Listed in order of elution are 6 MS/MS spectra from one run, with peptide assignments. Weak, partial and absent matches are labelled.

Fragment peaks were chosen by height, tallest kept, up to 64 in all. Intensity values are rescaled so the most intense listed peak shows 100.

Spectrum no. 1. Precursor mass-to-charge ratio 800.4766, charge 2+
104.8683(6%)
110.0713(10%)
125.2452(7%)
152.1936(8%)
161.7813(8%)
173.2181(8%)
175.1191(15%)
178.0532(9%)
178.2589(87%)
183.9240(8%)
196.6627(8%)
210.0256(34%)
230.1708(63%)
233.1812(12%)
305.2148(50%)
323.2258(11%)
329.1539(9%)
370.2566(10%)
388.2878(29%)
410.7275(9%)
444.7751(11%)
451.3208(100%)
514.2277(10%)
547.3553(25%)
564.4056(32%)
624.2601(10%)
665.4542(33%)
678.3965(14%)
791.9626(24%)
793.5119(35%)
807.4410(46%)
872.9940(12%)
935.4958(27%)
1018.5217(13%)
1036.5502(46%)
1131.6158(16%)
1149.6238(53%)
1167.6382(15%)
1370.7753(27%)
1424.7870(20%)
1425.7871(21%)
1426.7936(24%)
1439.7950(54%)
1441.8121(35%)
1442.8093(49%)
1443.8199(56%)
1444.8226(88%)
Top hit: K[TMTpro]NMEQTIK[TMTpro], 80% or [TMTpro]-KNMEQTIK[TMTpro], 15%
Assignments under the best match: 451.32 is y1+ | 564.41 is y2+ | 665.45 is y3+ | 793.51 is y4+ | 1167.64 is y7+ | 547.36 is b2+ | 678.40 is b3+ | 807.44 is b4+ | 935.50 is b5+ | 1036.55 is b6+ | 1149.62 is b7+ | 1131.62 is b7-H2O+ | 791.96 is precursor-NH3++ | 305.21 is whole tag

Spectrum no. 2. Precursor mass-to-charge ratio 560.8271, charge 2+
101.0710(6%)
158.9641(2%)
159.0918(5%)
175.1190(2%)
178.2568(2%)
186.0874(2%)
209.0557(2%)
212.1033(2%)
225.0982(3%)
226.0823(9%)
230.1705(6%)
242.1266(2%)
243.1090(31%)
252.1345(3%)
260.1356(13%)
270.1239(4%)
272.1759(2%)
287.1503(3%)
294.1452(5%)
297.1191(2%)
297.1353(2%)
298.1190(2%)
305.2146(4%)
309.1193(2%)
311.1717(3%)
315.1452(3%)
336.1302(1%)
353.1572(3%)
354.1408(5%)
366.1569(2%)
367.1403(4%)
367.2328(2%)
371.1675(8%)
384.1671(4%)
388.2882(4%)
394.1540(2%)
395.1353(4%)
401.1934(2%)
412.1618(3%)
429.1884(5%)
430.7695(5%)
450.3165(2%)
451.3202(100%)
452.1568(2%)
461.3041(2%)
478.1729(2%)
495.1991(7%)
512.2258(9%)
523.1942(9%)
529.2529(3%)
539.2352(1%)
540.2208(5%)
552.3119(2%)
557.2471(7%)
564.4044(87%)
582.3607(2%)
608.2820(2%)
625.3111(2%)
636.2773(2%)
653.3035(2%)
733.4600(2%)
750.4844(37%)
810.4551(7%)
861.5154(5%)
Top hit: GANQWIK[TMTpro], 90%
Assignments: 451.32 is y1+ | 564.40 is y2+ | 750.48 is y3+ | 243.11 is b3+ | 371.17 is b4+ | 557.25 is b5+ | 733.46 is y3-NH3+ | 861.52 is y4-NH3+ | 225.10 is b3-H2O+ | 226.08 is b3-NH3+ | 353.16 is b4-H2O+ | 354.14 is b4-NH3+ | 539.24 is b5-H2O+ | 540.22 is b5-NH3+ | 653.30 is b6-NH3+ | 101.07 is a2+ | 529.25 is a5+ | 552.31 is precursor-NH3++ | 186.09 is internal AN | 287.15 is internal QW-CO | 315.15 is internal QW | 429.19 is internal NQW | 159.09 is imm(W) | 305.21 is whole tag

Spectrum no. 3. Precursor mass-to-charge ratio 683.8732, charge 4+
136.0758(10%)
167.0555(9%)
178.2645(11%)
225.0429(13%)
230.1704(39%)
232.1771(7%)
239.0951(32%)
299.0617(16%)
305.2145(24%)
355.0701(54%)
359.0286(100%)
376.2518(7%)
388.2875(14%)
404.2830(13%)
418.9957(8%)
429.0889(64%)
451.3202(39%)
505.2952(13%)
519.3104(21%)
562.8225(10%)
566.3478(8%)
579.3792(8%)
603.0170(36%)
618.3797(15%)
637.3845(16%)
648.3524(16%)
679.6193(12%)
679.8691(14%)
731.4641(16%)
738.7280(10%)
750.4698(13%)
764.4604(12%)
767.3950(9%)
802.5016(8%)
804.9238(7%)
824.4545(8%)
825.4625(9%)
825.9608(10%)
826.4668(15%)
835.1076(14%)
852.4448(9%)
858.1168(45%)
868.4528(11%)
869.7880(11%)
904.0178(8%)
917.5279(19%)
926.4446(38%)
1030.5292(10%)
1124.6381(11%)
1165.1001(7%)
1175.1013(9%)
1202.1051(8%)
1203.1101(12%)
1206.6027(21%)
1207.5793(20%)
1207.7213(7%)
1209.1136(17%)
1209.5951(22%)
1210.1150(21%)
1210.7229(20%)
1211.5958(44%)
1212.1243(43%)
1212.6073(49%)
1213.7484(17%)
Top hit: unidentified

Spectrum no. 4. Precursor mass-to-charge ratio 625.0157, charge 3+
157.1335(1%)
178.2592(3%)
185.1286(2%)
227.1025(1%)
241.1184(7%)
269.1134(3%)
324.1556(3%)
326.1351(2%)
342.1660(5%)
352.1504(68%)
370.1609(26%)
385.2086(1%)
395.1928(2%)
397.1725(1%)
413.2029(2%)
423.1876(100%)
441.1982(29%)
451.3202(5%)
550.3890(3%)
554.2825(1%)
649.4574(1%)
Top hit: DTSYLFITGPEVVK[TMTpro], 60%
Assignments: 451.32 is y1+ | 550.39 is y2+ | 649.46 is y3+

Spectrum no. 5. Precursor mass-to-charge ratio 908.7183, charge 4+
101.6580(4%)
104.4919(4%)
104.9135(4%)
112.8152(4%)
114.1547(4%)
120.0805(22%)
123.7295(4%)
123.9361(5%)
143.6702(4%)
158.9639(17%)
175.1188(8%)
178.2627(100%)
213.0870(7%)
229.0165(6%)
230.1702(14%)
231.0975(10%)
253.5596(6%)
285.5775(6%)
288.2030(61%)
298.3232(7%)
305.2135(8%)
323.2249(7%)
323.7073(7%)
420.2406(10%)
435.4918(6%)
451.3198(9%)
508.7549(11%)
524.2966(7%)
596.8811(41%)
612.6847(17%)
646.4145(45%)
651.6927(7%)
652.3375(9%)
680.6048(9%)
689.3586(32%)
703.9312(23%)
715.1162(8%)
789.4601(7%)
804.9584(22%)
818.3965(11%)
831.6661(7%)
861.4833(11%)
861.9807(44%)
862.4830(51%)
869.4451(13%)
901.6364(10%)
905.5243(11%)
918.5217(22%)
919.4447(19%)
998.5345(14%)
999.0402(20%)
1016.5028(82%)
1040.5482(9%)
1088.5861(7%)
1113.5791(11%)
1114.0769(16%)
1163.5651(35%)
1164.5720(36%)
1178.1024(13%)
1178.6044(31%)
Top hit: [TMTpro]-DLLNK[TMTpro]VDSDNLC[Carbamidomethyl]TEEIFPTEGAGTDLR isolated at M+1, 99%
Assignments: 175.12 is y1+ | 288.20 is y2+ | 689.36 is y7+ | 818.40 is y8+ | 919.44 is y9+ | 1016.50 is y10+ | 508.75 is y10++ | 1163.57 is y11+ | 420.24 is b1+ | 646.41 is b3+ | 596.88 is b5++ | 703.93 is b7++ | 804.96 is b9++ | 861.98 is b10++ | 918.52 is b11++ | 998.53 is b12++ | 1113.58 is b14++ | 1178.10 is b15++ | 1040.55 is b13-NH3++ | 213.09 is internal TE-H2O | 231.10 is internal TE | 120.08 is imm(F) | 305.21 is whole tag | 862.48 is b10++ isotope | 999.04 is b12++ isotope | 1114.08 is b14++ isotope | 1164.57 is y11+ isotope | 1178.60 is b15++ isotope

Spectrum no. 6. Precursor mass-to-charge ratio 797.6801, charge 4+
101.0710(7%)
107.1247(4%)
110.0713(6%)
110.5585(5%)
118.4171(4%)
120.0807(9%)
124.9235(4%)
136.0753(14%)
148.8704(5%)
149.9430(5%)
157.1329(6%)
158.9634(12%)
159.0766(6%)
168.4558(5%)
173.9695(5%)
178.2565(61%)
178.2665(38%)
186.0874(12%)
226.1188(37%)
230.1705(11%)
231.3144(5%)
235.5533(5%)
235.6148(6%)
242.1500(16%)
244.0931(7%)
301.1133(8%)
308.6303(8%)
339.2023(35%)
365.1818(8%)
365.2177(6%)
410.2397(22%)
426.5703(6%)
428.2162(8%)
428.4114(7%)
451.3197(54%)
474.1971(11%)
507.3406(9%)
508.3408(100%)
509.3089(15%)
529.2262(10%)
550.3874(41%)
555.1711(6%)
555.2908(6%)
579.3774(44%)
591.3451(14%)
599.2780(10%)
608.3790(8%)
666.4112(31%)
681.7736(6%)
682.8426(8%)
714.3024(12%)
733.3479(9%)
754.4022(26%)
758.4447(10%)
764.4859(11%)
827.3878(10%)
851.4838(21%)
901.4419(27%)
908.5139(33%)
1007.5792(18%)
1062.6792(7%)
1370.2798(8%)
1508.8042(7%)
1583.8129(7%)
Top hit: LQDAFSAIGQNADLDLPQIAVVGGQSAGK[TMTpro], 90%
Assignments: 451.32 is y1+ | 508.34 is y2+ | 579.38 is y3+ | 666.41 is y4+ | 851.48 is y6+ | 908.51 is y7+ | 1007.58 is y8+ | 758.44 is y13++ | 242.15 is b2+ | 428.22 is b4+ | 733.35 is b7+ | 301.11 is internal NAD | 339.20 is internal LPQ | 410.24 is internal PQIA | 509.31 is internal PQIAV | 608.38 is internal PQIAVV | 101.07 is imm(Q) | 120.08 is imm(F)

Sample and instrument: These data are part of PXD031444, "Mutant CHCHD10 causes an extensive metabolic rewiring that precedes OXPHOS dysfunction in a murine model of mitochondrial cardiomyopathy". Sample species: Mus musculus. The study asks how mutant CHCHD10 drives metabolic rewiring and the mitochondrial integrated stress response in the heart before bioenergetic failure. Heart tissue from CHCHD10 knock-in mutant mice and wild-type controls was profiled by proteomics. Conditions of this sample: material: heart. Digestion was done with trypsin. Acquired on Orbitrap Fusion Lumos with HCD.